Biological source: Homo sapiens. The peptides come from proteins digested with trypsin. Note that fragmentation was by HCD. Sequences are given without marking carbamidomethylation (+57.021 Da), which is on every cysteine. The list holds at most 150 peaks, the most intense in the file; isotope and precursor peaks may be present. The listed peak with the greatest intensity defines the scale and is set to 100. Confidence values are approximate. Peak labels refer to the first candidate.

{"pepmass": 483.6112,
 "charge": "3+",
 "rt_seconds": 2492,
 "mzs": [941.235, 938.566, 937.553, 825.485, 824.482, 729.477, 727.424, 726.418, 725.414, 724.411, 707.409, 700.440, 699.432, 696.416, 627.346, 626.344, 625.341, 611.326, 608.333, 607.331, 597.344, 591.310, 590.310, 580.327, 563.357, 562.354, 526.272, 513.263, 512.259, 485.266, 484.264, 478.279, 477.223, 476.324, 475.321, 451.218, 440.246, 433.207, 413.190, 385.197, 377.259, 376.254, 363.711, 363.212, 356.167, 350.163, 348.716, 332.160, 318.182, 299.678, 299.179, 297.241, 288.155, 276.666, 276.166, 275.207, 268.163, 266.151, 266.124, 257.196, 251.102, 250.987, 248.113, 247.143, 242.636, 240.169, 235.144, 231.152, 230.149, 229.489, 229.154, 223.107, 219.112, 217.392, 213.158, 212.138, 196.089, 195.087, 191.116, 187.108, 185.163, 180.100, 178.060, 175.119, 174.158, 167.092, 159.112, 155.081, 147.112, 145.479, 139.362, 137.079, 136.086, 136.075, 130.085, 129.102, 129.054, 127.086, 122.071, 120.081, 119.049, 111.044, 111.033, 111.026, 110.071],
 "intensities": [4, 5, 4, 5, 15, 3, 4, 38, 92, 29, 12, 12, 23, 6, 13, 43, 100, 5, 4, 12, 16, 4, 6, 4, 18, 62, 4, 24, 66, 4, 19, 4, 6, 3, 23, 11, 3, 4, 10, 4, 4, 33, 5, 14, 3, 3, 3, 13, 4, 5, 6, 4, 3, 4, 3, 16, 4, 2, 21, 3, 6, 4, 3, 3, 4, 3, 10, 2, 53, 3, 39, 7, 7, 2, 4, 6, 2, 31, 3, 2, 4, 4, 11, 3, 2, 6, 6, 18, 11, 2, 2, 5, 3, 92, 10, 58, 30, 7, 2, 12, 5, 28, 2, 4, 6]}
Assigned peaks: y1 +K 147.112 | y2 +K 275.207 | y3 +T 376.254 | y4 +V 475.321 | y5 +S 562.354 | y6 +Y 725.414 | y6 2+ 363.212 | y7 +V 824.482 | b2 +GH 195.087 | b3 +A 266.124 | b4 +F 413.190 | b5 +V 512.259 | b6 +L 625.341 | b7 +V 724.411 | y1-H2O 129.102 | y1-NH3 130.085 | y2-H2O 257.196 | y6-H2O 707.409 | b3-H2O 248.113 | b6-H2O 607.331 | a2 167.092 | a4 385.197 | a5 484.264 | a6 597.344 | a7 696.416 | SV-CO internal 159.112 | VL-CO internal 185.163 | SV internal 187.108 | AF-CO internal 191.116 | TK-H2O internal 212.138 | VL internal 213.158 | AF internal 219.112 | YS-CO internal 223.107 | TK internal 230.149 | FV internal 247.143 | YS internal 251.102 | SVT internal 288.155 | AFV internal 318.182 | YSVT internal 451.218 | imm H 110.071 | imm F 120.081 | imm Y 136.075 | imm Y M+1 137.079 | b2 M+1 196.089 | TK internal M+1 231.152 | y6 2+ M+1 363.711 | y3 M+1 377.259 | y4 M+1 476.324 | a5 M+1 485.266 | b5 M+1 513.263 | y5 M+1 563.357 | b6-H2O M+1 608.333 | b6 M+1 626.344 | b6 M+2 627.346 | y6 M+1 726.418 | y6 M+2 727.424 | y7 M+1 825.485
Call: GHAFVLVYSVTKK - 0.99
PTMs: none
Chemical formula: C69H109N17O17
Precursor mass error: -4.8 ppm
Bond coverage: 11 of 12
Taxon: Homo sapiens
Order taken from the database: G1-H2